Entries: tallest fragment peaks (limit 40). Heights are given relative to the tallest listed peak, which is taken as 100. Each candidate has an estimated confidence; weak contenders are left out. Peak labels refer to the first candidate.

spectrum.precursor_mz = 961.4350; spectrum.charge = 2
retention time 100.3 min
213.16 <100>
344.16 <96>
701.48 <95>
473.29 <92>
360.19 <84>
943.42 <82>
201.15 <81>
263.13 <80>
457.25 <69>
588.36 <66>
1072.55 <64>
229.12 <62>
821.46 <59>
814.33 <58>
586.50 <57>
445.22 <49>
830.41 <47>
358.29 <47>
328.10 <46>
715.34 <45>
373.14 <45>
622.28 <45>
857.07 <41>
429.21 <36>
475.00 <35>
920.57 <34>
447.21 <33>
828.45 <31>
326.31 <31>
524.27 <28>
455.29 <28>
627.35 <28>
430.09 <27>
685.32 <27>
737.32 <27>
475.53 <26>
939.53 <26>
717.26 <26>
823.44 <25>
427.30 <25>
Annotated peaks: 201.15 (a2+), 229.12 (b2+), 263.13 (y2+), 344.16 (b3+), 429.21 (a4+), 457.25 (b4+), 622.28 (y5+), 737.32 (y6+), 814.33 (b7+), 943.42 (b8+), 1072.55 (b9+)
Sequence: DIDIEDLEELDPDFIM (very high)
Chemical formula: C84H128N16O33S | Mass error: +0.2 ppm | Intensity explained: 35% | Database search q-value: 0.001 | Measured neutral mass: 1920.855 Da | Residues the ladder does not order: D1-I2, E5-L7, P12-F14, I15-M16

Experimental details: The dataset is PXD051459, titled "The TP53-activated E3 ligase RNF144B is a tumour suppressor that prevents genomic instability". Species: Mus musculus. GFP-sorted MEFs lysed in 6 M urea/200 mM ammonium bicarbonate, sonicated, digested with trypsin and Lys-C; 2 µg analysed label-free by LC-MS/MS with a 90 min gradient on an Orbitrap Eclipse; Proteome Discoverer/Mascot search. The sample: material: oncogene-expressing (E1A, HRas G12V) mouse embryonic fibroblasts; genotype: Rnf144b knockdown (shRNA); medium: DMEM with 10% FBS. Digestion was done with trypsin. Instrument used: Orbitrap Eclipse. Fragmentation used: HCD. The fragment scans are low resolution (about ±0.5 m/z).